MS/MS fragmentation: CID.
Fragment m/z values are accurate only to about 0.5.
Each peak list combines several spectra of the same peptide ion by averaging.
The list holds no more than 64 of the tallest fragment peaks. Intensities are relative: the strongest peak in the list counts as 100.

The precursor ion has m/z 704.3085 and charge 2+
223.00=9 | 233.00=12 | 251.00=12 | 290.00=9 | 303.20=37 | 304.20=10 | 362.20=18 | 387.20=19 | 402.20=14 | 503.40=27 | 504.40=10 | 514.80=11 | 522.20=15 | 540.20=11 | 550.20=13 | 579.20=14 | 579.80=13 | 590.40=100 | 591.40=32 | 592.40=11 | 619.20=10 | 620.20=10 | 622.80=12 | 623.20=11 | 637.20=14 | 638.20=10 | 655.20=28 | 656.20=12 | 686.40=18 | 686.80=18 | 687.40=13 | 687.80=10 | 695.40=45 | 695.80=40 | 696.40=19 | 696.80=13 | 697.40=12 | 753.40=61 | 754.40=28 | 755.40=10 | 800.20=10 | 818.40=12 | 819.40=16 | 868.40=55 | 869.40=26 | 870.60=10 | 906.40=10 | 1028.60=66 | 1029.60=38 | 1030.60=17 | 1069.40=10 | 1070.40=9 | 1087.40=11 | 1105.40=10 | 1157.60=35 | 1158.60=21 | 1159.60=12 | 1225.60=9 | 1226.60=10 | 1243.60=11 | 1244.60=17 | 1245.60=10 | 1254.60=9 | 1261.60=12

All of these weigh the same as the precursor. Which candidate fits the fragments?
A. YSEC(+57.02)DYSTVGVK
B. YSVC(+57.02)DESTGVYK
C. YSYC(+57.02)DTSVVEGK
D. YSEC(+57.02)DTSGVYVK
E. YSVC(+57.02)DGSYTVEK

A (YSEC(+57.02)DYSTVGVK). Looking at matched b and y ions, we get 18 for A, 7 for B, 6 for C, 12 for D and 6 for E.

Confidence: 99%
Peak labels: b2 (251.00); y3 (303.20); b3-H2O (362.20); y4 (402.20); y5 (503.40); y5 isotope (504.40); y9^2+ (514.80); b4-H2O (522.20); b4 (540.20); y6 (590.40); y6 isotope (591.40); y11^2+ (622.80); b5-H2O (637.20); b5 (655.20); b5 isotope (656.20); p-H2O^2+ (695.40); y7 (753.40); y7 isotope (754.40); b6-H2O (800.20); b6 (818.40); y8 (868.40); y8 isotope (869.40); y9 (1028.60); y9 isotope (1029.60); b9-H2O (1087.40); b9 (1105.40); y10 (1157.60); y10 isotope (1158.60); y11-H2O (1226.60); b11-H2O (1243.60); y11 (1244.60); y11 isotope (1245.60); b11 (1261.60)